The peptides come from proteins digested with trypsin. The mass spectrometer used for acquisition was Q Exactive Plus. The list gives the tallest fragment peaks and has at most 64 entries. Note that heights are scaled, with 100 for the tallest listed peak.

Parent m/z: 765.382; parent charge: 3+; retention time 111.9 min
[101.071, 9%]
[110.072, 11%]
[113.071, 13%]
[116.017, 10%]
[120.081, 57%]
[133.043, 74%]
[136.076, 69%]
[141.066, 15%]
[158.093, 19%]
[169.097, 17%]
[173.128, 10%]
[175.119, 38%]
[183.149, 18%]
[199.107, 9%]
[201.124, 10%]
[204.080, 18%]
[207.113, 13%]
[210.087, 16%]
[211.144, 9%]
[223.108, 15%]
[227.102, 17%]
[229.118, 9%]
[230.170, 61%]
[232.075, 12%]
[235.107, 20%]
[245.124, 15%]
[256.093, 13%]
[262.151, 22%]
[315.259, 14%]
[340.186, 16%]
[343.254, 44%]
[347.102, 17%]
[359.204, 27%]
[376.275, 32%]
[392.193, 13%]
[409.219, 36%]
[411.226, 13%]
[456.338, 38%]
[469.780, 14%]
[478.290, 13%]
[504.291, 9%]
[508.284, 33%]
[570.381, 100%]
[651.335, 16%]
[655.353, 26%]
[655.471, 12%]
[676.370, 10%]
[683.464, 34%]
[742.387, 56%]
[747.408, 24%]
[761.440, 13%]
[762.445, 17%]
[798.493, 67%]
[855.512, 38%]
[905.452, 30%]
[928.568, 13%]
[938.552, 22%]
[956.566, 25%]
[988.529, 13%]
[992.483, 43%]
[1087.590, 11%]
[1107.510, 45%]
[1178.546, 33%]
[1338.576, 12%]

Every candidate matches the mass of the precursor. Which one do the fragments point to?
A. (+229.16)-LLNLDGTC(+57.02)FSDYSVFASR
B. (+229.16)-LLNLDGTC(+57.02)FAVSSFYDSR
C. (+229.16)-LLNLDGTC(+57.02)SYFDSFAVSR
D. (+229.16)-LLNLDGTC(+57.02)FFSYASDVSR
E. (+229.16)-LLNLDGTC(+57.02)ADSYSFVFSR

Choice E ((+229.16)-LLNLDGTC(+57.02)ADSYSFVFSR). Looking at matched b and y ions, we get 11 for A, 11 for B, 11 for C, 11 for D and 18 for E.

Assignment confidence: near certain
Ions assigned:
mz,ion
570.38,b3+
133.04,immonium C(cam)
136.08,immonium Y
798.49,b5+
230.17,tag ion
120.08,immonium F
742.39,y6+
1107.51,y9+
343.25,b1+
992.48,y8+
456.34,b2+
175.12,y1+
855.51,b6+
409.22,y3+
683.46,b4+
1178.55,y10+
508.28,y4+
905.45,y7+
655.35,y5+
956.57,b7+
938.55,b7-H2O+
262.15,y2+
235.11,SF internal
158.09,y1-NH3+
204.08,C(+57.02)A-CO internal
347.10,C(+57.02)AD internal
245.12,y2-NH3+
315.26,a1+
392.19,y3-NH3+
207.11,SF-CO internal
928.57,a7+
1338.58,y11+
232.08,C(+57.02)A internal
655.47,a4+
201.12,LD-CO internal
229.12,LD internal